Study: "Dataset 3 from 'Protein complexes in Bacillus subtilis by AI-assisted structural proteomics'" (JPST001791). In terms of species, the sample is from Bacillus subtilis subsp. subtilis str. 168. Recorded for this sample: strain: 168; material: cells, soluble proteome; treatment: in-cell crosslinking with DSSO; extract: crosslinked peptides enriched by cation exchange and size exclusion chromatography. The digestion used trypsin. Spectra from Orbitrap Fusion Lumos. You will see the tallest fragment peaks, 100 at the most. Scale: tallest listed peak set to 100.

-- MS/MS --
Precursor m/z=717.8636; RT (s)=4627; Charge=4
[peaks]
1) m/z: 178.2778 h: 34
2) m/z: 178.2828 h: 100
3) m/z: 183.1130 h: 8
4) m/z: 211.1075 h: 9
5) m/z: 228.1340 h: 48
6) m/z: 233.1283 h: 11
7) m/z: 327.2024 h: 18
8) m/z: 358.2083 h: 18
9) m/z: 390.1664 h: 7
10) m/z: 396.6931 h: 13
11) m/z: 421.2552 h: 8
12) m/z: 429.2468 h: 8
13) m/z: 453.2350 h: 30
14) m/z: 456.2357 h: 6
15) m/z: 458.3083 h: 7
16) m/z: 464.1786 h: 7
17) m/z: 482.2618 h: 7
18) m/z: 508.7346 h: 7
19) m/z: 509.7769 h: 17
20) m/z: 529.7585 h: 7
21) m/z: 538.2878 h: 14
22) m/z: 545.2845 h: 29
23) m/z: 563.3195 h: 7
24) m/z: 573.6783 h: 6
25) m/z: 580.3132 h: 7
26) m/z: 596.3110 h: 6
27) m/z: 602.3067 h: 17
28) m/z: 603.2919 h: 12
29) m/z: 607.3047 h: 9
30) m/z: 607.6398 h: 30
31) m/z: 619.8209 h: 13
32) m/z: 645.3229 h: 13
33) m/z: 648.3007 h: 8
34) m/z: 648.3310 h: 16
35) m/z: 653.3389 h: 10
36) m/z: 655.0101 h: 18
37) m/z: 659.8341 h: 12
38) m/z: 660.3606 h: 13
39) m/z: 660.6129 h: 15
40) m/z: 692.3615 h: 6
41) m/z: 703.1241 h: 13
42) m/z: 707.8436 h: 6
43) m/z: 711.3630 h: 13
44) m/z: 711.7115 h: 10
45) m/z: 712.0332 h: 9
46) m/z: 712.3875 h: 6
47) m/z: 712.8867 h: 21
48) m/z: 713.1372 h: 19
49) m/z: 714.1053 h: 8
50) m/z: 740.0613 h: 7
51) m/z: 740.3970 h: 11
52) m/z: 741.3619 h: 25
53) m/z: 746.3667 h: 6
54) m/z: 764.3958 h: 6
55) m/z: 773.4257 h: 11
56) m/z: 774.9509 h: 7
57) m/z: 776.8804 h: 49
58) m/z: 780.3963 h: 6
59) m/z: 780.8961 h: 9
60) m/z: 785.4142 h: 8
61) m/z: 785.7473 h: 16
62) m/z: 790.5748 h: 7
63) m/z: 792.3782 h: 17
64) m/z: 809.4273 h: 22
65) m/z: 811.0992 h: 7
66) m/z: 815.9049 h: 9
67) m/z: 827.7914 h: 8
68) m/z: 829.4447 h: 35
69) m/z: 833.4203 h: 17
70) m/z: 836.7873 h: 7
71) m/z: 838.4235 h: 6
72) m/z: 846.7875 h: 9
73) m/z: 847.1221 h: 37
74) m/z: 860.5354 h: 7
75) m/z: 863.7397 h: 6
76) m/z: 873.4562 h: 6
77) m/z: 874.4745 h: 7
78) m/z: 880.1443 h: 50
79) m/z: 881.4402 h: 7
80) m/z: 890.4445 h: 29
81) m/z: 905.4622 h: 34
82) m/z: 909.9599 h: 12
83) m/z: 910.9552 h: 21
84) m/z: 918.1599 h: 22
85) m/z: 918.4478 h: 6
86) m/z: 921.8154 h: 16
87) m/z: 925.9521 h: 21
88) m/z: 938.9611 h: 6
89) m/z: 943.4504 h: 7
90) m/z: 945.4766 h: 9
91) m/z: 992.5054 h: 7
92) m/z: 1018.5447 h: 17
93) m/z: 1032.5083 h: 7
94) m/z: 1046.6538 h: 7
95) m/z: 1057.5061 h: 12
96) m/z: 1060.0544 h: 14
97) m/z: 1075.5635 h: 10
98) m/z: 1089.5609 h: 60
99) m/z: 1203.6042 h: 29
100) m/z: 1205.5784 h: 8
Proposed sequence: EVHHFAALIGYGADAINPYLAYATYK - confident, 98%
Modifications: none; Calculated mass: 2867.4283 Da; Error: -1.0 ppm; Cleavages seen: 15 of 25; Source protein: Glutamate synthase [NADPH] large chain (gltA, P39812); Residues: 662-687; Taxon: Bacillus subtilis
Assignments:
* 211.1075 = b2-H2O
* 396.6931 = b7++
* 453.2350 = b8++
* 456.2357 = b13+++
* 482.2618 = y4
* 509.7769 = b9++
* 538.2878 = b10++
* 545.2845 = y9++
* 602.3067 = y10++
* 619.8209 = b11++
* 645.3229 = y5
* 648.3310 = b12++
* 741.3619 = b14++
* 776.8804 = b15++
* 792.3782 = b7
* 815.9049 = y15++
* 829.4447 = y7
* 833.4203 = b16++
* 881.4402 = b17-H2O++
* 890.4445 = b17++
* 905.4622 = b8
* 925.9521 = y17++
* 992.5054 = y8
* 1018.5447 = b9
* 1075.5635 = b10
* 1089.5609 = y9
* 1203.6042 = y10